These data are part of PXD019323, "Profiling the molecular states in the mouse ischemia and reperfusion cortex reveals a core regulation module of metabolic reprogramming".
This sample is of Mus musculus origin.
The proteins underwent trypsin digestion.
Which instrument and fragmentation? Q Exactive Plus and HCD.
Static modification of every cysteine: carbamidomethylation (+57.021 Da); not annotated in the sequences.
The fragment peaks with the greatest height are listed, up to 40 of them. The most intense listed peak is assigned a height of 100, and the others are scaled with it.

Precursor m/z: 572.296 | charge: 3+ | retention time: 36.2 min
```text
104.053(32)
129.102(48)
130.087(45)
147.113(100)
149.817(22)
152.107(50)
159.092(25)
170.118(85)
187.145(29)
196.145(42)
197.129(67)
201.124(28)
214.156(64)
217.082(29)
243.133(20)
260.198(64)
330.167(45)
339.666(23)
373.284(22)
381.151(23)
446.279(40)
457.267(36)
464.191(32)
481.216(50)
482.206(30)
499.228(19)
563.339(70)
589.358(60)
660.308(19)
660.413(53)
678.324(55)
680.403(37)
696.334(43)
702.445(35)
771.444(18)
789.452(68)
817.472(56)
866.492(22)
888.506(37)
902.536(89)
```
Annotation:
104.053 → M immonium
129.102 → y1-H2O
130.087 → y1-NH3
147.113 → y1
187.145 → y3^2
260.198 → y2
330.167 → LSE internal
339.666 → b5-H2O^2
373.284 → y3
381.151 → b3
464.191 → b4-H2O
482.206 → b4
589.358 → y5
678.324 → b5-H2O
696.334 → b5
702.445 → y6
817.472 → y7
888.506 → y8
Top candidate: ENHTK[hydroxyisobutyryl]MADLSELLK
Estimated probability: 0.90
Other possibilities: none close
PTMs: hydroxyisobutyrylation on K5
Share of listed intensity explained: 45%
Backbone bonds with an ion: 10 of 13
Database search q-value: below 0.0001
Protein: Heme oxygenase 2 (Hmox2, O70252)
Location: 24-37
Organism: Mus musculus
Observed mass: 1713.866 Da
Residues the ladder does not order: E1-H3, S10-E11